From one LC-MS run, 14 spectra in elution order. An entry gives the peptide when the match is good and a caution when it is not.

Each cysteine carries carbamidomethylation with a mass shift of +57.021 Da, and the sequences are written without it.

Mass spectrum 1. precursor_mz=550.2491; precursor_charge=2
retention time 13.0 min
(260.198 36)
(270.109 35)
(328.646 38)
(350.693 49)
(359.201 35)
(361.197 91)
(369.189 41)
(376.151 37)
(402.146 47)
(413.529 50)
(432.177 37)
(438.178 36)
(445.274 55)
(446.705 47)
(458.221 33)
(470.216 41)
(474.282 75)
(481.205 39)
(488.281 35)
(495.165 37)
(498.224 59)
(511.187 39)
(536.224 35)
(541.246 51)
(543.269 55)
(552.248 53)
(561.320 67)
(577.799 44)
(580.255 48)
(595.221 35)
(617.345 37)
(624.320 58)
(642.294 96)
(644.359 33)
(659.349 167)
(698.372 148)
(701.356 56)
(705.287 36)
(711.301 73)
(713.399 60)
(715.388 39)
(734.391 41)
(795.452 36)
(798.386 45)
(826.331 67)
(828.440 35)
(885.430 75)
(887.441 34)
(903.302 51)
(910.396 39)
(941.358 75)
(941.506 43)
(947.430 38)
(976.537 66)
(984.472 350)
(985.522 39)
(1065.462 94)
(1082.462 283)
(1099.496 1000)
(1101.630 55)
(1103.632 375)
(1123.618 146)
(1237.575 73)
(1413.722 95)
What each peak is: 1099.496 = parent, 984.472 = y8, 698.372 = y5, 361.197 = y2, 474.282 = y3, 561.320 = y4, 541.246 = parent-H2O^2
Candidates: {"DGNDHSLWR": "high, 90%"}

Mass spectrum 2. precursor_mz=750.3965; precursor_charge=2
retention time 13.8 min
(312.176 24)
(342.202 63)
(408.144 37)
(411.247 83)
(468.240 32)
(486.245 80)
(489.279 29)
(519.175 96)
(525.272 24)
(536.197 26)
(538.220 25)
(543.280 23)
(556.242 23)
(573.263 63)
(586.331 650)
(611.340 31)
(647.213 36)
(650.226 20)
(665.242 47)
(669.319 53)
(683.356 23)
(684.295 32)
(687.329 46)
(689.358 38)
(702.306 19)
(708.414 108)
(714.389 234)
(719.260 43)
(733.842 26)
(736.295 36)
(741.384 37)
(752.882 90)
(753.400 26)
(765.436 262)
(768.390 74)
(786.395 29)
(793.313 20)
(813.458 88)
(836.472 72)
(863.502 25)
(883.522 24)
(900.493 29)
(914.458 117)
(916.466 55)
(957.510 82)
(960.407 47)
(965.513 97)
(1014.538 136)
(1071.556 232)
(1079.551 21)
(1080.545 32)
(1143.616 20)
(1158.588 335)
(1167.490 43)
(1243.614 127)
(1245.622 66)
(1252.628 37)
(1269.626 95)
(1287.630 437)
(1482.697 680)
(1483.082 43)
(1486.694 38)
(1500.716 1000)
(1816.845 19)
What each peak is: 586.331 = y6, 714.389 = y8, 914.458 = b8, 768.390 = b6-H2O, 689.358 = b5, 741.384 = parent-H2O^2, 786.395 = b6, 489.279 = y5, 543.280 = b4-H2O
Candidates: {"AFWRQPAGPGSGIR": "low, 60%", "anything else": "low, 40%"}
Probable second peptide in the scan: QEYDEAGPSIVHR (2+, m/z 750.86): 312.176 = y2, 411.247 = y3, 536.197 = b4, 665.242 = b5, 708.414 = y6, 765.436 = y7, 836.472 = y8, 965.513 = y9, 1080.545 = y10, 1243.614 = y11

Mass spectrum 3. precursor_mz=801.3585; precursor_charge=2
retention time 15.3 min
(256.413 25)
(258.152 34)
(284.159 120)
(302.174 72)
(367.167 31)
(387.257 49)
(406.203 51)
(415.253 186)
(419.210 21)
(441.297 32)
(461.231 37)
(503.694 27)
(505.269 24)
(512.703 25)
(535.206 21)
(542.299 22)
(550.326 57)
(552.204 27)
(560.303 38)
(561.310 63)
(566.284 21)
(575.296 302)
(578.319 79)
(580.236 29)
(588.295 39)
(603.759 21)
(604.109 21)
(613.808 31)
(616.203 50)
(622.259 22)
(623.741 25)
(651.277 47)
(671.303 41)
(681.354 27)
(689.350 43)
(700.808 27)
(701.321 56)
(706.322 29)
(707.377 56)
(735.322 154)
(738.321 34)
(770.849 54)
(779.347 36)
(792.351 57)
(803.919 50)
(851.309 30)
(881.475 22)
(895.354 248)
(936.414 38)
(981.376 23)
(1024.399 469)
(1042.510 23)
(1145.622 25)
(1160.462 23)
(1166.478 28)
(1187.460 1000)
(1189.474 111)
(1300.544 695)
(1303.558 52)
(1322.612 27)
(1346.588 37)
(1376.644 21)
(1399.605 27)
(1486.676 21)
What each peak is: 1300.544 = b11, 575.296 = y5, 735.322 = y6, 284.159 = y3-H2O, 302.174 = y3, 792.351 = y7, 1399.605 = b12
Candidates: {"RNVDNNPGCLCVPS": "high, 90%"}

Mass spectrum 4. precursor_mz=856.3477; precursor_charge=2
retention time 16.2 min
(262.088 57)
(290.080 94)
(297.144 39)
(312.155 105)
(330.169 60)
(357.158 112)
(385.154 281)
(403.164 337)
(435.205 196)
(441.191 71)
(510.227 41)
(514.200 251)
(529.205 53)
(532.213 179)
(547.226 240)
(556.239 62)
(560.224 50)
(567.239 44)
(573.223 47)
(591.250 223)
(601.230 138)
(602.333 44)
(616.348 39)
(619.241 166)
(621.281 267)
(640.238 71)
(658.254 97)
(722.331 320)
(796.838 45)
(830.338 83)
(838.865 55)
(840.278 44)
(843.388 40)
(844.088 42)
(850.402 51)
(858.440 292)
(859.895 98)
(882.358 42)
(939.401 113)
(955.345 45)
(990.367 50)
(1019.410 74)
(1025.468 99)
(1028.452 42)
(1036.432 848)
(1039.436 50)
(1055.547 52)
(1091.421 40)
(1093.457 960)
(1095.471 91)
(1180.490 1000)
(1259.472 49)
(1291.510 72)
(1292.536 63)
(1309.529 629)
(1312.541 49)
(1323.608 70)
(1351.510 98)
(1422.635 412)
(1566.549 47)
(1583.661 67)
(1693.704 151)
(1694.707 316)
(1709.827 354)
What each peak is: 1180.490 = y10, 1093.457 = y9, 1036.432 = y8, 1309.529 = y11, 1422.635 = y12, 403.164 = b3, 722.331 = y5, 385.154 = b3-H2O, 621.281 = y4, 514.200 = b4-H2O, 547.226 = y9^2, 435.205 = y3, 532.213 = b4, 619.241 = b5, 601.230 = b5-H2O, 312.155 = int. IES-H2O, 658.254 = b6-H2O, 290.080 = b2, 830.338 = b8, 1019.410 = y8-NH3, 1291.510 = y11-H2O, 330.169 = int. IES, 262.088 = a2, 990.367 = b9, 1259.472 = b11-H2O, 882.358 = y6, 1091.421 = b10
Candidates: {"ECIESGPGCTWCQK": "very high, 99%"}

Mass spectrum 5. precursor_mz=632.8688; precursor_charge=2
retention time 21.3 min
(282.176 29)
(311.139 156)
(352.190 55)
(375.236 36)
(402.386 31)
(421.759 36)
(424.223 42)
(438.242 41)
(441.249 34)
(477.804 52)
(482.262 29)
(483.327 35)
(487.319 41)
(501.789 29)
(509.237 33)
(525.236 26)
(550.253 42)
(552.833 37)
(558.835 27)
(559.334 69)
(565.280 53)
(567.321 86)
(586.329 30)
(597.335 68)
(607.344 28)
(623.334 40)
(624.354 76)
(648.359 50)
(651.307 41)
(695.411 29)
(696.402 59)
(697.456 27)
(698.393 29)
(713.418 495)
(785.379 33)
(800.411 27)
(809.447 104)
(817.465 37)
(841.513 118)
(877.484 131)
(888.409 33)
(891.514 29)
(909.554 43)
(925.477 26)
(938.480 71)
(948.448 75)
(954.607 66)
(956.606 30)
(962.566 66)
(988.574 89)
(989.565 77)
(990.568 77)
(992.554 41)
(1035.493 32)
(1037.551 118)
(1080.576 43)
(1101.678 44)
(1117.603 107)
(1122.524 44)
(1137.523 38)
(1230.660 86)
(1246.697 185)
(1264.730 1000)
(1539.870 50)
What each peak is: 1264.730 = parent, 713.418 = y6, 311.139 = b2, 877.484 = b7, 841.513 = y7, 990.568 = b8, 624.354 = parent-NH3^2, 962.566 = a8, 954.607 = y8, 696.402 = y6-NH3, 477.804 = y8^2, 1101.678 = y9, 424.223 = b3, 487.319 = y4, 695.411 = y6-H2O
Candidates: {"YFLKPEVLQK": "very high, 99%"}

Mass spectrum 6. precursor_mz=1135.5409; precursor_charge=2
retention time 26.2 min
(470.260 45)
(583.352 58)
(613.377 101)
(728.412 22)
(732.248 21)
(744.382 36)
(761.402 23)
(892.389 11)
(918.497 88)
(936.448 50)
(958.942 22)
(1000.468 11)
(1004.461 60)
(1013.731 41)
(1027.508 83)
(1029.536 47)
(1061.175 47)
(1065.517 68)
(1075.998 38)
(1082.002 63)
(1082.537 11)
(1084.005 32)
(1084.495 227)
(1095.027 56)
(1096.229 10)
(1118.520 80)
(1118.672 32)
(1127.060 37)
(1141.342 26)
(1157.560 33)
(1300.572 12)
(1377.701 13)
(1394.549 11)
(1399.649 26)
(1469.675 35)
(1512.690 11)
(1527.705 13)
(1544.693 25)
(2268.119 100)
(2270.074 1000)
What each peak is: 2270.074 = parent, 1027.508 = y9, 583.352 = b5, 470.260 = b4, 1399.649 = y12, 1527.705 = y13, 1300.572 = b11, 1000.468 = b8, 892.389 = y15-NH3^2
Candidates: {"NIELICQENEGENDPVLQR": "high, 90%"}

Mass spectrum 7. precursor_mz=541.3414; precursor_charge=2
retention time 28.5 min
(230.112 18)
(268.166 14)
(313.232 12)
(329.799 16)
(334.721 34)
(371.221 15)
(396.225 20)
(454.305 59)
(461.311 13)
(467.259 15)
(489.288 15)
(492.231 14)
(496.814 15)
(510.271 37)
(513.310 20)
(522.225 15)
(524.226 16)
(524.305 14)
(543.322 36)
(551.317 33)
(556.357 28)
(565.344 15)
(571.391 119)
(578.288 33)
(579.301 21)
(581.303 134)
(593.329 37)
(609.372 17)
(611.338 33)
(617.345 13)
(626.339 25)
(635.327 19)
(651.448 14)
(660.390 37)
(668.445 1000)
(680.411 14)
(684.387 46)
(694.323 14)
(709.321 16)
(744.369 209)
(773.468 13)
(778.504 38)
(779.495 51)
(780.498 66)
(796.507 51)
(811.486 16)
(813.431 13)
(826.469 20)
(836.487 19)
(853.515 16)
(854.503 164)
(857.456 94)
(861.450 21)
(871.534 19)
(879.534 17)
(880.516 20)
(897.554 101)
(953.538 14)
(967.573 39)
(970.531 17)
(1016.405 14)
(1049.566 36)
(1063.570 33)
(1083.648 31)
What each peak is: 668.445 = y6, 571.391 = y5, 897.554 = y8, 796.507 = y7, 334.721 = y6^2, 880.516 = y8-NH3, 396.225 = b4-H2O, 230.112 = int. TQ, 879.534 = y8-H2O, 496.814 = y9-H2O^2, 268.166 = b3-H2O
Candidates: {"ALTQPLGLLR": "moderate, 75%", "anything else": "very low, 25%"}

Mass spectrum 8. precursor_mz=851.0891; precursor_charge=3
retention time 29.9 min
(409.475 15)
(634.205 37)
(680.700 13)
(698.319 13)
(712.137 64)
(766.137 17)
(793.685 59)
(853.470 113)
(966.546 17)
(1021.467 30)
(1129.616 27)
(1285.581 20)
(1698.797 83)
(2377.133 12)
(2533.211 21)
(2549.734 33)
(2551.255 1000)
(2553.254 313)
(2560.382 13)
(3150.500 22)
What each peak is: 2551.255 = parent, 853.470 = y7, 1698.797 = b13, 1021.467 = b8, 1129.616 = y9, 1285.581 = b10, 966.546 = y8, 2377.133 = b19
Candidates: {"FFTREPQDTYHYLPFSLPHR": "high, 90%"}

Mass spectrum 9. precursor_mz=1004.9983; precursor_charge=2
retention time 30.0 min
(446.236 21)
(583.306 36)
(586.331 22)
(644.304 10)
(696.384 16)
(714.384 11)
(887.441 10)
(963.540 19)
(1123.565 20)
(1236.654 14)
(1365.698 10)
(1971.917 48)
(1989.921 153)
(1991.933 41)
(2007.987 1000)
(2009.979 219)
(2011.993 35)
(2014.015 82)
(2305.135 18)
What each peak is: 583.306 = y5, 446.236 = y4, 1123.565 = y10, 963.540 = y9, 696.384 = y6, 1236.654 = y11, 1365.698 = y12, 644.304 = b7
Candidates: {"LGDVGMAELCPGLLHPSSR": "high, 90%"}

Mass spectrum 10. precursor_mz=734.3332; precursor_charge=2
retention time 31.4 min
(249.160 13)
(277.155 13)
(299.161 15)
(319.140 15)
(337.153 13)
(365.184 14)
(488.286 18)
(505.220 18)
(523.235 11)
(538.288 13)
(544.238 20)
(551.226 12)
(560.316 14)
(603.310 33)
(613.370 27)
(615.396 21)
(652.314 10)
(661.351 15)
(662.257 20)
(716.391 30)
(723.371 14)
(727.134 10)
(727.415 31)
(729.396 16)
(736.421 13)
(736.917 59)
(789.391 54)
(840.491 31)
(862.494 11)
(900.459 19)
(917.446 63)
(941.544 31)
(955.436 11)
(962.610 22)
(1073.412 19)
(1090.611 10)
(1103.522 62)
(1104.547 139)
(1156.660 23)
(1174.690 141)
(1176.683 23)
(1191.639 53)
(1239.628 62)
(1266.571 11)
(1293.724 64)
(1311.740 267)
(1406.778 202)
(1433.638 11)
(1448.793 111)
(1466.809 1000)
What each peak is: 917.446 = y7, 1103.522 = y8, 789.391 = y6, 603.310 = y5, 662.257 = b6-NH3, 488.286 = y4, 551.226 = b5
Candidates: {"GSGYWQWDELAR": "high, 90%"}
Probable second peptide in the scan: YLSYTLNPDLIR (2+, m/z 734.40): 277.155 = b2, 613.370 = y5, 727.415 = y6, 840.491 = y7, 941.544 = y8, 1191.639 = y10

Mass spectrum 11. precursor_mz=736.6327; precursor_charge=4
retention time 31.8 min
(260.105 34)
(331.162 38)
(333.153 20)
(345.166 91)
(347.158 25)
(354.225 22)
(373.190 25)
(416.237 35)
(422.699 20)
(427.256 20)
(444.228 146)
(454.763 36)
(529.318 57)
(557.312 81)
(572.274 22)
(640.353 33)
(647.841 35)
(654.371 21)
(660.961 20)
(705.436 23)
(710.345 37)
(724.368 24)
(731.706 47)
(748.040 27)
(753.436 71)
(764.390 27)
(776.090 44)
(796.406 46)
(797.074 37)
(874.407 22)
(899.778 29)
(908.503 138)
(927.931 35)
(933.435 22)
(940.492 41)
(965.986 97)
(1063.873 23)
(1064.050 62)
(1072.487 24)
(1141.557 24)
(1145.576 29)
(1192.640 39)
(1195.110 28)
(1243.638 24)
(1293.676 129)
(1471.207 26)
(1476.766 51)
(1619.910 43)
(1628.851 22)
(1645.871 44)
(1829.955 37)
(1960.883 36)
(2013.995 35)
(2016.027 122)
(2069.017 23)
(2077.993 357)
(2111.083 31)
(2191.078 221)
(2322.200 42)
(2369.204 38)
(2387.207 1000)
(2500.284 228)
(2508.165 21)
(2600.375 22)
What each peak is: 2387.207 = y21, 2077.993 = y18, 2500.284 = y22, 2191.078 = y19, 444.228 = b4, 1293.676 = y11, 965.986 = y17^2, 345.166 = b3, 557.312 = b5, 753.436 = b7, 529.318 = a5, 796.406 = y21^3, 940.492 = y8, 2369.204 = y21-H2O, 2013.995 = y18-CH4SO, 260.105 = int. CV, 1145.576 = y20^2, 373.190 = int. CVL, 572.274 = int. PVLM(ox)D, 654.371 = b6
Candidates: {"IACVLPVLM(ox)DGIQSHPQKPFYTVGEK": "high, 90%"}

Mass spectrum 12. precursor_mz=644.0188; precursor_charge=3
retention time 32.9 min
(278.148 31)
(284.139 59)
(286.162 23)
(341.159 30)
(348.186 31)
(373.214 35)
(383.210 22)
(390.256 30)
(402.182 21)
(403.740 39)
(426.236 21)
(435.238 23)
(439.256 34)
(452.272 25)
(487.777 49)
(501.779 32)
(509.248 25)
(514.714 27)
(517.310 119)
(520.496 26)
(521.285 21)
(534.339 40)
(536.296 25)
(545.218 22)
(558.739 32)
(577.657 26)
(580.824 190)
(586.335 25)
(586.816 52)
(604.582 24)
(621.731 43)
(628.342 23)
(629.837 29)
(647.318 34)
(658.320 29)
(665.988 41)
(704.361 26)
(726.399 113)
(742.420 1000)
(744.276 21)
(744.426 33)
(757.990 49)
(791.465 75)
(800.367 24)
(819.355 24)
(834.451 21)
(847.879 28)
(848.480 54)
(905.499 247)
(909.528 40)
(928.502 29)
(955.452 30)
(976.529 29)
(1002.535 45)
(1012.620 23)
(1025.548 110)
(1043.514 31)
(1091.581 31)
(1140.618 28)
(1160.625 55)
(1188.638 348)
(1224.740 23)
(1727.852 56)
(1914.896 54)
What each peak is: 742.420 = y7, 1188.638 = b11, 905.499 = b9, 517.310 = y5, 1025.548 = y9, 791.465 = b7, 284.139 = int. PW, 848.480 = b8, 534.339 = b5, 501.779 = b10^2, 341.159 = int. GPW, 928.502 = y8, 509.248 = int. PWPQ, 536.296 = int. LHVW, 628.342 = y6-NH3
Candidates: {"ALLHVWAGGPWPQGATLR": "high, 90%"}

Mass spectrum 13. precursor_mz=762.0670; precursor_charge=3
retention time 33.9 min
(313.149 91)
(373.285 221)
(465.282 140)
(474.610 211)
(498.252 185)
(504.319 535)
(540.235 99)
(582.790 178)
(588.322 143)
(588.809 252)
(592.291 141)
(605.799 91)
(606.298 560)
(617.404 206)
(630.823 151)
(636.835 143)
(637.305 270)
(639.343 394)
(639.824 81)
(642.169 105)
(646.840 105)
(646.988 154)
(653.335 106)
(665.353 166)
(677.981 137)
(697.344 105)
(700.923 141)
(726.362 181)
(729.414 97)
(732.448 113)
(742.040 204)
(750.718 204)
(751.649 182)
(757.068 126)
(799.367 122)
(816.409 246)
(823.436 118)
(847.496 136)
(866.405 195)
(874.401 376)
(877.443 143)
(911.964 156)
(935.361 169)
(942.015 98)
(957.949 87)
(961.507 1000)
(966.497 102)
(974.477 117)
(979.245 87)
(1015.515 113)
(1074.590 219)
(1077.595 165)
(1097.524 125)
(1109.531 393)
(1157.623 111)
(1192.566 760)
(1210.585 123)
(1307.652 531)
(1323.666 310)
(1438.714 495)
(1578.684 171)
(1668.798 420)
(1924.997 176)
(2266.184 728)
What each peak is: 961.507 = y8, 1192.566 = b11-NH3, 504.319 = y4, 373.285 = y3, 1074.590 = y9, 617.404 = y5, 588.322 = y10^2, 636.835 = y11-NH3^2, 465.282 = b4, 823.436 = b7, 1157.623 = y10-H2O, 653.335 = b12-NH3^2
Candidates: {"IITHPNFNGNTLDNDIMLIK at M+1": "high, 90%"}

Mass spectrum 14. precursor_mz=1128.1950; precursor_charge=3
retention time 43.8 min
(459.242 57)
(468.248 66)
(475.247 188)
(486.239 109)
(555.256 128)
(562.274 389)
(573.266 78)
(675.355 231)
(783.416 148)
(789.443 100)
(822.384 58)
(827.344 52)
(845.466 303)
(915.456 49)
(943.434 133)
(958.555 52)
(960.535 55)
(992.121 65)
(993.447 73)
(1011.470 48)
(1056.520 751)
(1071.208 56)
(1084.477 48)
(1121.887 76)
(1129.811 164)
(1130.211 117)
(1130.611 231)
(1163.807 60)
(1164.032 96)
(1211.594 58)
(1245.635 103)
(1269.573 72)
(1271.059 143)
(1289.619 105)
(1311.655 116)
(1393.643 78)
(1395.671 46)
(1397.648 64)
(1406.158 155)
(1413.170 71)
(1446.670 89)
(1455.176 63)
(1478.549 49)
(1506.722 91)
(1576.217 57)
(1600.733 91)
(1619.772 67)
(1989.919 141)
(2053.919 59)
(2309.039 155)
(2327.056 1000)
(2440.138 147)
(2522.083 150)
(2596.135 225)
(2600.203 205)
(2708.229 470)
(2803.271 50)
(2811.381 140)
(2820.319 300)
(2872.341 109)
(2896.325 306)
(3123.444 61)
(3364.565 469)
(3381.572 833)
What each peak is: 2327.056 = y22, 1056.520 = b10, 2708.229 = b26, 562.274 = y5, 845.466 = y8, 675.355 = y6, 1130.611 = y11, 2600.203 = y24, 475.247 = y4, 2309.039 = y22-H2O, 783.416 = b8, 2440.138 = y23, 943.434 = b9, 555.256 = b6-H2O, 1311.655 = b13, 486.239 = b5, 1245.635 = y12, 1164.032 = y22^2, 1600.733 = b16, 573.266 = b6, 1619.772 = y15, 2053.919 = y19-H2O, 1211.594 = y23-H2O^2, 958.555 = y9, 2803.271 = b27-H2O
Candidates: {"MGPTVSPICLPGTSSDYNLM(ox)DGDLGLISGWGR": "high, 90%"}

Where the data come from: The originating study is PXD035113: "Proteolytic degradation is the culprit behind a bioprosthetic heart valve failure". Organism(s): Homo sapiens. Peptides were generated by digestion with trypsin. The peptides were measured on maXis.